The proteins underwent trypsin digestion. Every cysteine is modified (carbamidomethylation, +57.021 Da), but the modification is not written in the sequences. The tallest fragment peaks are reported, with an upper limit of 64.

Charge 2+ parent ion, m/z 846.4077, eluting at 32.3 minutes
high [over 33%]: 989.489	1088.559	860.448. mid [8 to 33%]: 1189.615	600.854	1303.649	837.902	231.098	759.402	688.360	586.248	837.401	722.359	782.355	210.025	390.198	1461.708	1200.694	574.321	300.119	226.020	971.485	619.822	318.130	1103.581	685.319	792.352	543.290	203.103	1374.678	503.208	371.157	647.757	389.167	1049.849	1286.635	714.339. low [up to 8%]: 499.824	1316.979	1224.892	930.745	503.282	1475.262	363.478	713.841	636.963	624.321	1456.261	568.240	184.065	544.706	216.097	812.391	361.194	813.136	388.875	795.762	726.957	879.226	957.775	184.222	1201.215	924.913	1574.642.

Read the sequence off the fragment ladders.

Since the precursor at m/z 846.4077 has charge 2+, its neutral mass is 1690.801 Da.

The y ladder begins at 19.018 (water plus a proton) and is read from the C-terminus:
y 390.198: +371.180 = a gap (residues unknown)
y 503.282: +113.084 = L/I
y 574.321: +71.039 = A
y 688.360: +114.039 = N
y 759.402: +71.042 = A
y 860.448: +101.046 = T
y 989.489: +129.041 = E
y 1088.559: +99.070 = V
y 1189.615: +101.056 = T
y 1303.649: +114.034 = N
y 1374.678: +71.029 = A
y 1461.708: +87.030 = S
What remains between the final y ion and the whole peptide (MH+)? 230.10 = possibly E + T, or M + V

b series, reading in from the N-terminus, initial value a proton (1.007):
b2 231.098: +230.091 = possibly E + T, or M + V
b3 318.130: +87.032 = S
b4 389.167: +71.037 = A
b5 503.208: +114.041 = N

Partial sequence: <gap 230.091>SANTVETANAL<gap 371.180>. Each L may be isoleucine.

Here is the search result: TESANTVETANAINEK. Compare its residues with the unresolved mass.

TE weighs 230.090, for the gap of 230.091.
NEK weighs 371.180, for the gap of 371.180.
Total: 1690.801 Da calculated, 1690.801 Da from the precursor.

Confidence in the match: 99%
Interpreted peaks:
203.103  a2
216.097  internal-NT
231.098  b2
300.119  b3-H2O
318.130  b3
371.157  b4-H2O
389.167  b4
390.198  y3
503.208  b5
503.282  y4
574.321  y5
586.248  b6-H2O
685.319  b7-H2O
688.360  y6
722.359  y14-H2O++
759.402  y7
837.401  precursor-H2O++
837.902  precursor-NH3++
860.448  y8
971.485  y9-H2O
989.489  y9
1088.559  y10
1189.615  y11
1286.635  y12-NH3
1303.649  y12
1374.678  y13
1461.708  y14